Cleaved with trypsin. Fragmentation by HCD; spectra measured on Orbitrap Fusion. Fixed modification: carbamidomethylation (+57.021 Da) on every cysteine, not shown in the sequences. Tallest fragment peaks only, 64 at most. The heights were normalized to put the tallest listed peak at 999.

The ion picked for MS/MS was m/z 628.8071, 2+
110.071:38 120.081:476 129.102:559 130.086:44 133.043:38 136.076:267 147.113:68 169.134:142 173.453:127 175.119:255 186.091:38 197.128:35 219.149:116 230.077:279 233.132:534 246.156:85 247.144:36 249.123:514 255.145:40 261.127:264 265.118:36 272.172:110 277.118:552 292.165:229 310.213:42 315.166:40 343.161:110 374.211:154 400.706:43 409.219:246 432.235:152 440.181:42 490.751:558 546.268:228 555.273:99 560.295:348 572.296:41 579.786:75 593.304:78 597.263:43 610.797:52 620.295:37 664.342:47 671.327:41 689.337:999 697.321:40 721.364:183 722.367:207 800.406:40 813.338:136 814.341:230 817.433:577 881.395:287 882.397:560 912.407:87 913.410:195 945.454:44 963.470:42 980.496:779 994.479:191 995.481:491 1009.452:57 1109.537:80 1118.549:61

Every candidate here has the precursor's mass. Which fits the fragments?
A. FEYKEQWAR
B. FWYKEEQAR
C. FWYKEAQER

Best fit: A
Matching the b and y ions to the spectrum gives 14 for A, 5 for B and 3 for C.

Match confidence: 0.99
Fragment matches: 120.081 imm F; 136.076 imm Y; 175.119 y1+; 246.156 y2+; 249.123 a2+; 277.118 b2+; 292.165 YK internal; 400.706 y6-NH3++; 409.219 y6++; 432.235 y3+; 440.181 b3+; 490.751 y7++; 546.268 y8-H2O++; 555.273 y8++; 560.295 y4+; 620.295 precursor-NH3++; 671.327 y5-H2O+; 689.337 y5+; 697.321 b5+; 800.406 y6-NH3+; 817.433 y6+; 963.470 y7-NH3+; 980.496 y7+; 1109.537 y8+
Probable co-eluting peptide: M[Oxidation]IICGASAYPR, 2+, precursor 627.80. Ions: 261.127 b2+; 272.172 y2+; 374.211 b3+; 593.304 y5+; 664.342 y6+; 721.364 y7+; 881.395 y8+; 994.479 y9+